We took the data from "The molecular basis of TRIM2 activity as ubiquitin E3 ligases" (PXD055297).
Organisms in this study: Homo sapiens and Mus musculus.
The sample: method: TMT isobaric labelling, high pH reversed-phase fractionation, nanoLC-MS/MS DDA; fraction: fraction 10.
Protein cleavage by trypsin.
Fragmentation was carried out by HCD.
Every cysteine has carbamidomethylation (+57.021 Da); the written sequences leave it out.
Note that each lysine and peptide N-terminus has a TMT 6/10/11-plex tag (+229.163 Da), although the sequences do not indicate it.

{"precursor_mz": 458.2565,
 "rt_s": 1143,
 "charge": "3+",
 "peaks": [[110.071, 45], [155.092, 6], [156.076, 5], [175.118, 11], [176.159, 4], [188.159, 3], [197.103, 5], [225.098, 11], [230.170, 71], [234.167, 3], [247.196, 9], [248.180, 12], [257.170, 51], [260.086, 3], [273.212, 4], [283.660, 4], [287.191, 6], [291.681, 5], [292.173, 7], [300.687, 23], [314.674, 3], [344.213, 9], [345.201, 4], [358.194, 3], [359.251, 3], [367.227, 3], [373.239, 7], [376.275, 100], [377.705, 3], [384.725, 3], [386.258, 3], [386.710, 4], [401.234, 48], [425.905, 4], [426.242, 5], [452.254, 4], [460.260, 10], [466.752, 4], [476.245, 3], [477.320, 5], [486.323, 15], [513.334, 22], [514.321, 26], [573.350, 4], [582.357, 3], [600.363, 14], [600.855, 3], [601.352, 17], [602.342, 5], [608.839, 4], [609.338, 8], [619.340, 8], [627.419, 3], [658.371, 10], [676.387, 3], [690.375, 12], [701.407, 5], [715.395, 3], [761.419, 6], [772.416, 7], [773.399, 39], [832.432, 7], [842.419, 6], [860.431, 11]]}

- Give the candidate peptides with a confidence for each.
  GNLSGN(+0.98)SHK
Est. probability: 99%

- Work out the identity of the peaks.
  376.275 -> y1 | 230.170 -> whole tag | 257.170 -> y2++ | 401.234 -> b2 | 110.071 -> imm. H | 773.399 -> b6 | 514.321 -> b3 | 300.687 -> y3++ | 513.334 -> y2 | 601.352 -> b4 | 486.323 -> a3 | 600.363 -> y3 | 860.431 -> b7 | 225.098 -> internal-SH | 658.371 -> b5 | 292.173 -> y3-NH3++ | 373.239 -> a2 | 772.416 -> y5 | 832.432 -> a7 | 287.191 -> b1 | 842.419 -> b7-H2O | 197.103 -> internal-SH-CO | 291.681 -> y3-H2O++ | 386.710 -> y5++ | 452.254 -> precursor-H2O+++ | 582.357 -> y3-H2O | 359.251 -> y1-NH3 | 715.395 -> y4 | 260.086 -> internal-SGN(+0.98) | 377.705 -> y5-H2O++

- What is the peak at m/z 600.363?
  m/z 600.363 represents y3, namely the last 3 residues (SHK), charge 1+.

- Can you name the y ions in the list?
  y1, y2, y3, y4 and y5.